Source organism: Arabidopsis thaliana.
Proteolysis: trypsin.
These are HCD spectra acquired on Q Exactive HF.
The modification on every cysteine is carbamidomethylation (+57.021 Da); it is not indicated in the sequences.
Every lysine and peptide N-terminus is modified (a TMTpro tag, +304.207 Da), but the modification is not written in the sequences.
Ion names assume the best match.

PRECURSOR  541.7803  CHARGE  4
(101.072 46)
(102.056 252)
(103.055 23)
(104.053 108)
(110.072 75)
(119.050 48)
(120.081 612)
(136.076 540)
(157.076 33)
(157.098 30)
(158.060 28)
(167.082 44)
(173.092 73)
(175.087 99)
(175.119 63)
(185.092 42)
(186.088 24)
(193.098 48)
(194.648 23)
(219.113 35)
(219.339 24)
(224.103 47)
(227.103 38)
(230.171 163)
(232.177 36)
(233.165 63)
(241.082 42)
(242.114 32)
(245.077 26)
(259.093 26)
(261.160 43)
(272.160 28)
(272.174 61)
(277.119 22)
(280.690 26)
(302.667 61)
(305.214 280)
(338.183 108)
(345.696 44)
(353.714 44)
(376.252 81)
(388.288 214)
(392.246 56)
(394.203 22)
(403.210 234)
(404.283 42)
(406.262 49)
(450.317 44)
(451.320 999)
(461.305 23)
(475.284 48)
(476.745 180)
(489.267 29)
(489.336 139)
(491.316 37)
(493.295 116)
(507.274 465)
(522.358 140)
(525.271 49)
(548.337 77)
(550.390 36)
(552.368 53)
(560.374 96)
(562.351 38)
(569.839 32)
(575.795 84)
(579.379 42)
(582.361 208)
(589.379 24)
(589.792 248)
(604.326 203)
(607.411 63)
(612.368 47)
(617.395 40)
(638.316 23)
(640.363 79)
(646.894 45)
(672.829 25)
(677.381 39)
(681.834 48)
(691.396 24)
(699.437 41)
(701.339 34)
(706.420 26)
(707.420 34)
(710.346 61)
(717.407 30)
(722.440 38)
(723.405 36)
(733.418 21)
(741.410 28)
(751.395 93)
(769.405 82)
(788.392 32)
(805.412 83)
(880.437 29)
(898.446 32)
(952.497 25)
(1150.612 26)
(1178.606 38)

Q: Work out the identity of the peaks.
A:
| m/z | ion |
|---|---|
| 102.056 | imm E |
| 104.053 | imm M |
| 120.081 | imm F |
| 136.076 | imm Y |
| 157.098 | internal PS-28 |
| 167.082 | internal PS-18 |
| 185.092 | internal PS |
| 224.103 | internal PSG-18 |
| 227.103 | internal PE |
| 242.114 | internal PSG |
| 305.214 | whole tag |
| 345.696 | b3^2+ |
| 394.203 | b4-18^2+ |
| 403.210 | b4^2+ |
| 451.320 | y1 |
| 476.745 | b5^2+ |
| 525.271 | b6^2+ |
| 582.361 | y2 |
| 589.792 | b7^2+ |
| 638.316 | b8^2+ |
| 672.829 | b9-18^2+ |
| 681.834 | b9^2+ |
| 701.339 | b10-18^2+ |
| 710.346 | b10^2+ |
| 788.392 | b4-17 |
| 805.412 | b4 |

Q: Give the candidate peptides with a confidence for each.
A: RNDDFPEPSGYMK - 99%

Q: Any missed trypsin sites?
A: The enzyme failed to cut after R1, giving a count of 1.

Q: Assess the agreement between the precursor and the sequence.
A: That is an error of +0.2 ppm, since the calculated m/z is 541.7802.